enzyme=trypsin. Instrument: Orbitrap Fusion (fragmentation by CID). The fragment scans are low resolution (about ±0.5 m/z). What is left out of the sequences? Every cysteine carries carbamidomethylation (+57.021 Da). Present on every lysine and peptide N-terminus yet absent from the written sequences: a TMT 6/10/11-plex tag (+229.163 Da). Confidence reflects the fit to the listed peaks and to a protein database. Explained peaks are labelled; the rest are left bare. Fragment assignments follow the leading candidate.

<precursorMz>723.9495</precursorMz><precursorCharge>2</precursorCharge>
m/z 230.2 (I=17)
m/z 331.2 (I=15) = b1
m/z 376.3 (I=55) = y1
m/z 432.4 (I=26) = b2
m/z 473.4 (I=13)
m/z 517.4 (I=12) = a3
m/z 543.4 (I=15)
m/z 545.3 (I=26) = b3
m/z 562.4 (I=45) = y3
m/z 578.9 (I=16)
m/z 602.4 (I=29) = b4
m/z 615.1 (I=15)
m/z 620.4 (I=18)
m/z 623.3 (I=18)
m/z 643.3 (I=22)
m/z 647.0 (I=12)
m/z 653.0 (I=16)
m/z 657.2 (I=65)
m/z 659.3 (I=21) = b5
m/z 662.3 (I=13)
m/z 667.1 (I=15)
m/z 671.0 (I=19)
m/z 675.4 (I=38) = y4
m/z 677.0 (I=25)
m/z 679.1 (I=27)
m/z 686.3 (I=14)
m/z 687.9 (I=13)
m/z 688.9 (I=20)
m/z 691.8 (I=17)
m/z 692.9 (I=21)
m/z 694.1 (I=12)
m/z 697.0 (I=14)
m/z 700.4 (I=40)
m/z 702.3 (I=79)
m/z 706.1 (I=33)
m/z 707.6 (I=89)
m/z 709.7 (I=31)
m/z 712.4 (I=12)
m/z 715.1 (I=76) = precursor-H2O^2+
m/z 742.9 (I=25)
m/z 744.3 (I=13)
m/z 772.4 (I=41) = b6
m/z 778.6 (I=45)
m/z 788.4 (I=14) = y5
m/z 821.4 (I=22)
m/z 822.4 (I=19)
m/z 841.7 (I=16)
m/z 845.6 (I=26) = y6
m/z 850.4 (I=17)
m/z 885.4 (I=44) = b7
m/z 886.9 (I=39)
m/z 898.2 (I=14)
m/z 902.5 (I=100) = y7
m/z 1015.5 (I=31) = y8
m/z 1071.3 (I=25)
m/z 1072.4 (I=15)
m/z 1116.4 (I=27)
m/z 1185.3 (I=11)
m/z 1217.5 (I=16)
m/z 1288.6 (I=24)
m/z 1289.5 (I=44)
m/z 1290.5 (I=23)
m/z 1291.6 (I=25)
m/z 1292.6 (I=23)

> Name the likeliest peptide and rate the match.
TTIGGLLGEK, 99%